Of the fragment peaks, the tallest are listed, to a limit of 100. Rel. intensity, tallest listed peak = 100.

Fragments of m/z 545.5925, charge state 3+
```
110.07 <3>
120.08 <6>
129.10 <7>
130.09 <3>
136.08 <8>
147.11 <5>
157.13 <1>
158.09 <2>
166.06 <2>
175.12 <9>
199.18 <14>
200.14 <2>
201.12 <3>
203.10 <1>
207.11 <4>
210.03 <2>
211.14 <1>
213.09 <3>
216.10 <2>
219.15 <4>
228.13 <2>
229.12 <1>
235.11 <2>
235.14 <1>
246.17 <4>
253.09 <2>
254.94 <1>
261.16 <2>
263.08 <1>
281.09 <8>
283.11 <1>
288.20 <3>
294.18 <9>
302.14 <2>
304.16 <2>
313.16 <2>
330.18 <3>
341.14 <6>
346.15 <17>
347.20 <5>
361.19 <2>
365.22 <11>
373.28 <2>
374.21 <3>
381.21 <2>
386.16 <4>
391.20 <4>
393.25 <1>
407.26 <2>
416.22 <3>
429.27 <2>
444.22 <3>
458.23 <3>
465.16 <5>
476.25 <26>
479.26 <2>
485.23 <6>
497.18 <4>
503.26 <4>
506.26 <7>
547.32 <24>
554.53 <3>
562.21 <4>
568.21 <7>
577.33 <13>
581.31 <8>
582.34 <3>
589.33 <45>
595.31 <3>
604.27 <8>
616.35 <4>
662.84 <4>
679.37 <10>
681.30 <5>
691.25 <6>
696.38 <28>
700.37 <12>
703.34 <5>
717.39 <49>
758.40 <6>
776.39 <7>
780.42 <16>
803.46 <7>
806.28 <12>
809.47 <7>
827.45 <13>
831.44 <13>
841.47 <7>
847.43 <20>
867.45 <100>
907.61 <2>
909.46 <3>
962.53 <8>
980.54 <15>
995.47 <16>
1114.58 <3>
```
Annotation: y(1) 175.12, y(3) 347.20, y(4) 476.25, y(5) 589.33, y(6) 717.39, b(2) 235.11, b(4) 465.16, b(5) 562.21, b(6) 691.25, y(1)-NH3 158.09, y(3)-NH3 330.18, y(4)-H2O 458.23, y(6)-NH3 700.37, a(2) 207.11, int. ETA 302.14, int. PEN 341.14, int. ENLQ 485.23, Y immonium 136.08
Proposed peptides:
1. YADDPENLQLETAR: near certain, 99%
Modified residues: none; Monoisotopic mass: 1633.7584 Da; Matched intensity: 26%; Backbone bonds with an ion: 9 of 13; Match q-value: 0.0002; From protein: Inner membrane ALBINO3-like protein 2, chloroplastic (ALB3.2, Q8LKI3); Location: 144-157; Neutral mass: 1633.756 Da

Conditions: Sample source (organism): Chlamydomonas reinhardtii. The sample: material: cells, membrane-enriched pellet; treatment: UV-B; time: 16 h; medium: High Salt Medium. Digest: trypsin. Which instrument? Q Exactive HF.